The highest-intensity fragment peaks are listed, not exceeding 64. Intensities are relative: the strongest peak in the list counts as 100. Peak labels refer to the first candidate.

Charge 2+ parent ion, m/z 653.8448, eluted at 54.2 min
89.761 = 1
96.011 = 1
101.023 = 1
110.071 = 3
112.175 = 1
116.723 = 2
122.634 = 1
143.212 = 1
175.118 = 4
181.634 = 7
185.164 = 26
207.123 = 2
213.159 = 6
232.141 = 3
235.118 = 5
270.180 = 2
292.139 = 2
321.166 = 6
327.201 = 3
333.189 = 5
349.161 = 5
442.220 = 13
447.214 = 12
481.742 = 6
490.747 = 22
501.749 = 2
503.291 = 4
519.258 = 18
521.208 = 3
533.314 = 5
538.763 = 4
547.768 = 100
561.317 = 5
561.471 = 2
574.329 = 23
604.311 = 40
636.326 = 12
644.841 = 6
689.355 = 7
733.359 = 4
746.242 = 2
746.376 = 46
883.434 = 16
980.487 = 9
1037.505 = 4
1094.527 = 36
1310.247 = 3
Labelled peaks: 175.118 is y1; 232.141 is y2; 333.189 is y3; 503.291 is y5; 574.329 is y6; 689.355 is y7; 746.376 is y8; 883.434 is y9; 442.220 is y9^2; 980.487 is y10; 490.747 is y10^2; 1037.505 is y11; 519.258 is y11^2; 1094.527 is y12; 547.768 is y12^2; 604.311 is y13^2; 213.159 is b2; 270.180 is b3; 327.201 is b4; 561.317 is b6; 733.359 is b8; 481.742 is y10-18^2; 538.763 is y12-18^2; 185.164 is a2; 533.314 is a6; 644.841 is p-18^2; 207.123 is internal PH-28; 235.118 is internal PH; 292.139 is internal GPH; 349.161 is internal GGPH; 110.071 is immonium H
Leading candidate: VIGGPHGDAGLTGR, probability 0.99
Mods: none; Molecular formula: C55H91N19O18; Theoretical neutral mass: 1305.6789 Da; Error: -3.0 ppm; Bonds covered: 12 of 13; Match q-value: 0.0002; Termini: one end was not made by the enzyme; Stretches of unproven order: G10-L11

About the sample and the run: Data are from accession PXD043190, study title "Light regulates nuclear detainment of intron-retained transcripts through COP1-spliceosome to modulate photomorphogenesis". Organism: Arabidopsis thaliana. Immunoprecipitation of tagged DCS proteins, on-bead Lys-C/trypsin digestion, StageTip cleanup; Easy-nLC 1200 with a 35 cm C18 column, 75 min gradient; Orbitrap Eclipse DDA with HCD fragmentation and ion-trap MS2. The proteins had been digested by trypsin. Fragmentation = HCD.